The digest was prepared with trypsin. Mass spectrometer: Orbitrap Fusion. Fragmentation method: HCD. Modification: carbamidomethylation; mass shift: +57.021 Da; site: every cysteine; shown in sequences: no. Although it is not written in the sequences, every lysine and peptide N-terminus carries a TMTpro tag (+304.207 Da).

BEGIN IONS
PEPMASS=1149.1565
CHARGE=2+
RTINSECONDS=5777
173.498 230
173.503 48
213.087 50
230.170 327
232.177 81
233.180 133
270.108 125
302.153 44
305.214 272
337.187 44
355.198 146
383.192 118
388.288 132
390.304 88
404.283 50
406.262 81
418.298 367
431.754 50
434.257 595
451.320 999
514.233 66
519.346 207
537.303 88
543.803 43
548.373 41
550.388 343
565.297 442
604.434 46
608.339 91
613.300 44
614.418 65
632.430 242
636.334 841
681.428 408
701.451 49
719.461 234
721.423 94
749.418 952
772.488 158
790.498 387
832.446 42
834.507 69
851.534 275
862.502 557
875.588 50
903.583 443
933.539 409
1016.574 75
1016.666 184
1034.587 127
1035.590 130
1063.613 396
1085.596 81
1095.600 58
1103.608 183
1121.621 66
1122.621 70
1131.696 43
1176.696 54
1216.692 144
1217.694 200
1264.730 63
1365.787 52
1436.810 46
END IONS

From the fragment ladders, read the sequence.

From precursor m/z 1149.1565 and charge 2+, the neutral mass comes to 2296.298 Da.

y-ion series, C-terminus onward, starting at 19.018 (water plus a proton):
y1 451.320: +432.302 = K(+304.21)
y2 550.388: +99.068 = V
y3 681.428: +131.040 = M
y5 851.534: +170.106 = possibly A + V, or G + L/I (order not shown)
y7 1063.613: +212.079 = possibly D + P (order not shown)
y8 1176.696: +113.083 = L/I
The gap from the last y ion to the whole peptide (MH+) is 1120.61, which corresponds to a gap, not read here

b ladder (N-terminus first), start = proton (1.007):
b1 434.257: +433.250 = E with the terminal +304.21
b2 565.297: +131.040 = M
b3 636.334: +71.037 = A
b4 749.418: +113.084 = L/I
b5 862.502: +113.084 = L/I
b6 933.539: +71.037 = A
b7 1034.587: +101.048 = T
b8 1121.621: +87.034 = S

Combined: EMALLATSL<212.079><170.106>MVK. These steps give only the mass of each gap. I and L are not distinguished.

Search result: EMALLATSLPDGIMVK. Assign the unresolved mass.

PD weighs 212.080, for the gap of 212.079.
GI weighs 170.106, for the gap of 170.106.
Whole peptide: calculated 2296.303 Da, measured 2296.298.

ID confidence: 99%
Ion assignments: 451.320 [y1], 550.388 [y2], 681.428 [y3], 851.534 [y5], 1063.613 [y7], 1176.696 [y8], 434.257 [b1], 565.297 [b2], 636.334 [b3], 749.418 [b4], 862.502 [b5], 933.539 [b6], 1034.587 [b7], 1121.621 [b8], 834.507 [y5-NH3], 1016.574 [b7-H2O], 1103.608 [b8-H2O], 1216.692 [b9-H2O], 406.262 [a1], 537.303 [a2], 608.339 [a3], 721.423 [a4], 213.087 [internal-PD], 270.108 [internal-PDG], 302.153 [internal-GIM], 383.192 [internal-LPDG], 514.233 [internal-PDGIM], 613.300 [internal-PDGIMV], 305.214 [whole tag], 1035.590 [b7 isotope], 1122.621 [b8 isotope], 1217.694 [b9-H2O isotope]